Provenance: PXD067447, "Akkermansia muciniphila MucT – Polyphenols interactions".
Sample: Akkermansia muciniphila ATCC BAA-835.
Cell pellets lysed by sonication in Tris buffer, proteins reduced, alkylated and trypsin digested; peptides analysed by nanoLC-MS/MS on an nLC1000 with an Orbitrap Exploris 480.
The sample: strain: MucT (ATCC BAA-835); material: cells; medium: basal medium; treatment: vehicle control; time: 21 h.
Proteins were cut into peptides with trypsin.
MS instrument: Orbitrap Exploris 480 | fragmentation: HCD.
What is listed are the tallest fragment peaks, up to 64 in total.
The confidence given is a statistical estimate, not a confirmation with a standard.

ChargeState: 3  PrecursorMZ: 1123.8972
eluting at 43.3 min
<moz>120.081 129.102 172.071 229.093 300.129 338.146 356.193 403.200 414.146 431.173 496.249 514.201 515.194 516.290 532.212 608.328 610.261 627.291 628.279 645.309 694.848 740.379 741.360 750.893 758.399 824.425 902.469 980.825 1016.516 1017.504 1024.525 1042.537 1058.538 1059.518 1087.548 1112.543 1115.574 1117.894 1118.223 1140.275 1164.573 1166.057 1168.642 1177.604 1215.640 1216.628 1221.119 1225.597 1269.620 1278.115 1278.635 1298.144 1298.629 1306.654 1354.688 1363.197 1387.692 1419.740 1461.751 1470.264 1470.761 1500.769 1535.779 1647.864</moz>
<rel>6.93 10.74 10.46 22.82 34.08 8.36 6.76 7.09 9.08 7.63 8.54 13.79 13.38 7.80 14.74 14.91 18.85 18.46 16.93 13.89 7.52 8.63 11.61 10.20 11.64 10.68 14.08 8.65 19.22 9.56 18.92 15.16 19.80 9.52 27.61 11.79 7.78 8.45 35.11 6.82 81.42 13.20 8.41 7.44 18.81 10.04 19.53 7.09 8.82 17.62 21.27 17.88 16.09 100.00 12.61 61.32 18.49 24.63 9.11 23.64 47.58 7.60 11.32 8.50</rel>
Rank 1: NGGAMTLLGNLPDHMTVFLGDKANGSLEINGGR, 99%
Precursor mass error: +2.7 ppm
Intensity explained: 83%
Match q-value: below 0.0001
Protein's organism: Akkermansia muciniphila
Measured neutral mass: 3368.670 Da
Order not shown by the fragments: N1-G2, P12-D13, H14-V17, G20-D21, G25-S26, N30-R33
Fragment ions: 1306.654: b26^2 | 1164.573: y22^2 | 1363.197: b27^2 | 1470.761: y28^2 iso1 | 1118.223: parent-NH3^3 | 300.129: b4 | 1087.548: y11 | 1419.740: y27^2 | 1470.264: y28^2 | 229.093: b3 | 1058.538: y20^2 | 1221.119: y23^2 | 1016.516: y10 | 1024.525: b11-H2O | 1215.640: y12 | 1387.692: y14 | 627.291: b7-H2O | 1298.144: b26-NH3^2 | 1278.115: y24^2 | 628.279: b7-NH3 | 1042.537: b11 | 608.328: y12^2 | 532.212: b6 | 902.469: y9 | 645.309: b7 | 514.201: b6-H2O | 515.194: b6-NH3 | 1354.688: b27-NH3^2 | 758.399: b8 | 741.360: b8-NH3 | 1535.779: y29^2 | 824.425: y16^2 | 172.071: b2 | 750.893: y15^2 | 1461.751: y28-NH3^2 | 414.146: b5-NH3 | 1269.620: y24-NH3^2 | 740.379: b8-H2O | 1647.864: y16 | 1117.894: parent-H2O^3 | 516.290: y5 | 431.173: b5 | 1500.769: y15 | 1177.604: b23^2 | 1225.597: b24-H2O^2 | 403.200: y4 | 120.081: immonium F